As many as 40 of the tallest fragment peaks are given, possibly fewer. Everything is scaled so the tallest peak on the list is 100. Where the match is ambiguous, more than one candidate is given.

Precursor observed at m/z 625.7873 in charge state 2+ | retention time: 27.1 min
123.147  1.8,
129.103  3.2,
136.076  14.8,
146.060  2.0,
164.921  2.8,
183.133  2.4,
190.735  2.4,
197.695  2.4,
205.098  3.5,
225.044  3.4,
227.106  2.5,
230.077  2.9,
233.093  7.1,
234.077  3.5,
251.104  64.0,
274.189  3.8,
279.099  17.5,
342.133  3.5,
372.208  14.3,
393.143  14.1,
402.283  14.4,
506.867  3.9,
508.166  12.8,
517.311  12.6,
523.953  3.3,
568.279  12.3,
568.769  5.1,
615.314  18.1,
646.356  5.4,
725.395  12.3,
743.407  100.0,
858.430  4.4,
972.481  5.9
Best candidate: N(deam)YNDPEDRVK (almost certain, 99%)
Calculated mass: 1249.5575 Da
Error: +2.0 ppm
Backbone bonds with an ion: 7 of 9
Source protein: Alpha-1,3-mannosyl-glycoprotein 4-beta-N-acetylglucosaminyltransferase C (MGAT4C, Q9UBM8)
Organism: Homo sapiens
Neutral mass: 1249.560 Da
Residues the ladder does not order: R8-K10
Interpreted peaks:
y3 402.283
y4 517.311
y5 646.356
y6 743.407
y6(2+) 372.208
y7 858.430
y8 972.481
y9(2+) 568.279
b2 279.099
b3 393.143
b4 508.166
y1-H2O 129.103
y6-H2O 725.395
a2 251.104
int. PE 227.106
int. ND 230.077
int. DPE 342.133
imm(Y) 136.076

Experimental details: The origin of the sample is Homo sapiens. Digestion enzyme: trypsin. The fragments were produced by HCD.